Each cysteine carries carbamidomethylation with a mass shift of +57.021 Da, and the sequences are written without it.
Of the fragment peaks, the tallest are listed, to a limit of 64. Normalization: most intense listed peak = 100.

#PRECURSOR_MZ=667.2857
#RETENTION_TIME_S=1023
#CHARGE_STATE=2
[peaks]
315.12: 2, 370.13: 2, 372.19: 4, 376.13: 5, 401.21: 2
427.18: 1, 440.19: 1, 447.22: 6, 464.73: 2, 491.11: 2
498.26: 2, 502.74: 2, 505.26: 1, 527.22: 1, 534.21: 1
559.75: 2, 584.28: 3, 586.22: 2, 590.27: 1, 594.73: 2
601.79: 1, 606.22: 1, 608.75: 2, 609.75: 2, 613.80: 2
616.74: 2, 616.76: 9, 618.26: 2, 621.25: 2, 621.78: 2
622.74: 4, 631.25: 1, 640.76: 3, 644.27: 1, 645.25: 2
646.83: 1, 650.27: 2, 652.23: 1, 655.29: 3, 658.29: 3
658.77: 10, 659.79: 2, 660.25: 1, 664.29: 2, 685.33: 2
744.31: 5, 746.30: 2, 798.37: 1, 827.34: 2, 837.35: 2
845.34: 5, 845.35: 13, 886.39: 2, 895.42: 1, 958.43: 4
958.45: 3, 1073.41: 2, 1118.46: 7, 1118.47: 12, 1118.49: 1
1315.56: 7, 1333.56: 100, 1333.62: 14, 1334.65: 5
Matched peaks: 1333.56 precursor; 845.35 y_8; 1118.47 y_10; 658.77 precursor-NH3^2+; 616.76 y_11^2+; 447.22 y_5; 376.13 b_3; 744.31 y_7; 372.19 y_4-H2O; 584.28 y_6; 958.45 y_9; 658.29 precursor-H2O^2+; 1073.41 b_9; 827.34 y_8-H2O; 590.27 b_5
Rank 1: TNCITCHGEGGK
Probability: 99%
Modifications: only the fixed ones; Formula: C51H84N18O20S2; Precursor mass error: +1.3 ppm; Matched intensity: 60%; Bonds covered: 8 of 11; Observed mass: 1332.557 Da

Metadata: The origin of the sample is Chryseobacterium nematophagum. Sample details: material: culture supernatant (secreted proteins); genotype: wild type; time: overnight culture; extract: TCA precipitation. Cleavage enzyme: trypsin. The instrument was timsTOF HT.